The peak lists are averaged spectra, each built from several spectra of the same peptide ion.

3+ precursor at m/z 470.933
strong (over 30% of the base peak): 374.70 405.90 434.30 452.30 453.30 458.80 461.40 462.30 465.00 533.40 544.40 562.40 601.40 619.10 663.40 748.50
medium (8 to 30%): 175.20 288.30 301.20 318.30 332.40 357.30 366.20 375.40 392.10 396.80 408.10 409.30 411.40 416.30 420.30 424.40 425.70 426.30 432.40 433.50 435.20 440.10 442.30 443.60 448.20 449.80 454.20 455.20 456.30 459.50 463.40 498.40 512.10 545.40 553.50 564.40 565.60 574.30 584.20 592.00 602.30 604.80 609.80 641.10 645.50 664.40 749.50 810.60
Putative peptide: EHLAIVFGQQIR - confident
Mods: none; Bond coverage: 7 of 11; From protein: Probable GTP cyclohydrolase-2 (rib1, Q9P7M9)
Marked peaks: 374.70 y6^2; 663.40 b6; 601.40 y5; 619.10 b11^2; 562.40 b10^2; 405.90 b7^2; 544.40 y4; 434.30 b8^2; 465.00 p-H2O^3; 748.50 y6; 416.30 y3; 288.30 y2; 664.40 b6 isotope; 498.40 b9^2; 564.40 b5; 424.40 y7^2; 810.60 b7; 545.40 y4 isotope; 332.40 b6^2; 602.30 y5 isotope; 175.20 y1; 749.50 y6 isotope

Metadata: Sample organism: Schizosaccharomyces pombe. The method of fragmentation was CID. MS2 resolution: low (0.5 m/z tolerance).